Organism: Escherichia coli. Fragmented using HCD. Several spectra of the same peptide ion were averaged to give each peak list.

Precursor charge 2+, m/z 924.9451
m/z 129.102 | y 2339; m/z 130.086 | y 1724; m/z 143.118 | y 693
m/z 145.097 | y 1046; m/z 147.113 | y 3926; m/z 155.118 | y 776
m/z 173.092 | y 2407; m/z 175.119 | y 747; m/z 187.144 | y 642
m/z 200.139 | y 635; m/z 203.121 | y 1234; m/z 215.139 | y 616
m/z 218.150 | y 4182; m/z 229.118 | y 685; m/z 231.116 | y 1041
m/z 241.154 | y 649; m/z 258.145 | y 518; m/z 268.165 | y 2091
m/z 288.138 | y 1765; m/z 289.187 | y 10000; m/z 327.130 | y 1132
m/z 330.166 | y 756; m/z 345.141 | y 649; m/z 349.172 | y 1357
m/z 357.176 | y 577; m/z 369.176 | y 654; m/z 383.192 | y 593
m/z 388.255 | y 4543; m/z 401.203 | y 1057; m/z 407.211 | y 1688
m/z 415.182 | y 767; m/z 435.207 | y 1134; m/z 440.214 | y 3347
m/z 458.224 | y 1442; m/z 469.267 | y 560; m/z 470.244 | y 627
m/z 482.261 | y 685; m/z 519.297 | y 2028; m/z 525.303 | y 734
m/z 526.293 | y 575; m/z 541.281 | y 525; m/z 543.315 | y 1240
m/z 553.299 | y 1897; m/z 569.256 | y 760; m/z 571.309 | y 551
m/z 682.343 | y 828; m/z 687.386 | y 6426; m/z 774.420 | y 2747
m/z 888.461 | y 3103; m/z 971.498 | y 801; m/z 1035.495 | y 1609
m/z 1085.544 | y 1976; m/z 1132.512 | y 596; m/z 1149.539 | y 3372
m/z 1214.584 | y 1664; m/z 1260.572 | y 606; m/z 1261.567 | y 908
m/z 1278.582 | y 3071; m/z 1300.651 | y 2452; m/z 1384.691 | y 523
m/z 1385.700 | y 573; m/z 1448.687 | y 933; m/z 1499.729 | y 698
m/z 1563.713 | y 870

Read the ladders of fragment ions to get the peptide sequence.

The precursor ion (m/z 924.9451, charge 2+) has a neutral mass of 1847.876 Da.

The y ions, taken from the C-terminus, build up from water plus a proton (19.018):
y1 147.113: +128.095 = K
y2 218.150: +71.037 = A
y3 289.187: +71.037 = A
y4 388.255: +99.068 = V
y5 519.297: +131.042 = M
y7 687.386: +168.089 = tentatively A + P, order unknown
y8 774.420: +87.034 = S
y9 888.461: +114.041 = N
y10 1035.495: +147.034 = M(+15.99)
y11 1149.539: +114.044 = N
y12 1278.582: +129.043 = E
y14 1448.687: +170.105 = tentatively A + V, or G + L/I, order unknown
y15 1563.713: +115.026 = D
Spacing between the final y ion and MH+: 285.17 = a gap, left open

b series (read from the N-terminus; start 1.007, a proton):
b2 173.092: +172.085 = tentatively A + T, order unknown
b4 401.203: +228.111 = tentatively D + L/I, or E + V, or M + P, order unknown
b5 458.224: +57.021 = G
b6 571.309: +113.085 = L/I

Across the two ladders, b 173.092 to the complement of y 1563.713: 113.09 = L/I

Sequence with mass gaps: [gap 172.085]LDGLENM[+15.9949]NS[gap 168.089]MVAAK. Read L as L or I.

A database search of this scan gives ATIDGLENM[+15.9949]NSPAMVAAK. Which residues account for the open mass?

AT weighs 172.085, for the gap of 172.085.
PA weighs 168.090, for the gap of 168.089.
Its calculated mass is 1847.876 Da, and the precursor gives 1847.876.

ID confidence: 99%
Peak annotations: 147.11 y1+; 218.15 y2+; 289.19 y3+; 388.26 y4+; 519.30 y5+; 687.39 y7+; 774.42 y8+; 888.46 y9+; 1035.50 y10+; 1149.54 y11+; 1278.58 y12+; 1448.69 y14+; 1563.71 y15+; 173.09 b2+; 401.20 b4+; 458.22 b5+; 571.31 b6+; 129.10 y1-H2O+; 130.09 y1-NH3+; 200.14 y2-H2O+; 971.50 y10-CH4SO+; 1085.54 y11-CH4SO+; 1132.51 y11-NH3+; 1214.58 y12-CH4SO+; 1260.57 y12-H2O+; 1261.57 y12-NH3+; 1384.69 y14-CH4SO+; 1499.73 y15-CH4SO+; 268.17 b3-H2O+; 383.19 b4-H2O+; 440.21 b5-H2O+; 553.30 b6-H2O+; 682.34 b7-H2O+; 145.10 a2+; 543.32 a6+; 187.14 internal-TI-CO; 203.12 internal-MV-CO; 215.14 internal-TI; 229.12 internal-ID; 231.12 internal-MV; 330.17 internal-TID; 357.18 internal-LEN; 415.18 internal-DGLE; 470.24 internal-PAMVA; 541.28 internal-PAMVAA; 1385.70 y14-CH4SO+ iso1